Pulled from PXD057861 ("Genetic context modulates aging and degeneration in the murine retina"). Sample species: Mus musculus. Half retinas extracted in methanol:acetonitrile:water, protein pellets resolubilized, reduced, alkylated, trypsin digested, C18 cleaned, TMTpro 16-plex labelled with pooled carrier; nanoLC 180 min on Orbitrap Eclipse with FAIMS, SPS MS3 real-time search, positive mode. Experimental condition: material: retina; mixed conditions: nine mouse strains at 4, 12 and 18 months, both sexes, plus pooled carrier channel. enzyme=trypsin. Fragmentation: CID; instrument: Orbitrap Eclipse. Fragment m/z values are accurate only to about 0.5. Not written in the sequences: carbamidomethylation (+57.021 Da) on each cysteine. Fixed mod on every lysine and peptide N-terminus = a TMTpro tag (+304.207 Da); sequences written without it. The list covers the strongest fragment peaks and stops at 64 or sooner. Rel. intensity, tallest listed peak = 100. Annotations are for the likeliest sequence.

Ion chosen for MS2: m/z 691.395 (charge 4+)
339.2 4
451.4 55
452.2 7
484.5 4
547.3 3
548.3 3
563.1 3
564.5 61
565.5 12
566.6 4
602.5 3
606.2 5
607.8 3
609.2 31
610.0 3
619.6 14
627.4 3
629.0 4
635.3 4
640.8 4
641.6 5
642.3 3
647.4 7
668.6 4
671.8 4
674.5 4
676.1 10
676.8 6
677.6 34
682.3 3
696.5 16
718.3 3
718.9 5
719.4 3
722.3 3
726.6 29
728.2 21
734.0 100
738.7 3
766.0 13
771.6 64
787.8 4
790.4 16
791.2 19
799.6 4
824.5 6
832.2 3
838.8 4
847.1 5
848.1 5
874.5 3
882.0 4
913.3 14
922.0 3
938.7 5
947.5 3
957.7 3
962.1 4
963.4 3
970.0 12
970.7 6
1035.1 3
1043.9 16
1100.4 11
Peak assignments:
564.5: y2
451.4: y1
677.6: y3
726.6: b7^2
790.4: b8^2
1043.9: b12^2
913.3: b10^2
619.6: b5^2
565.5: y2 M+1
970.0: b11^2
1100.4: b13^2
452.2: y1 M+1
824.5: y4
938.7: y5
Call: EEELKDVQNMNFLLK
Assignment confidence: secure
Other contenders: nothing close
Calculated mass: 2761.5506 Da
Explained intensity: 40%
Bond coverage: 8 of 14
From protein: Kinectin (Ktn1, Q61595)
Location: 637-651
Organism: Mus musculus
Observed mass: 2761.551 Da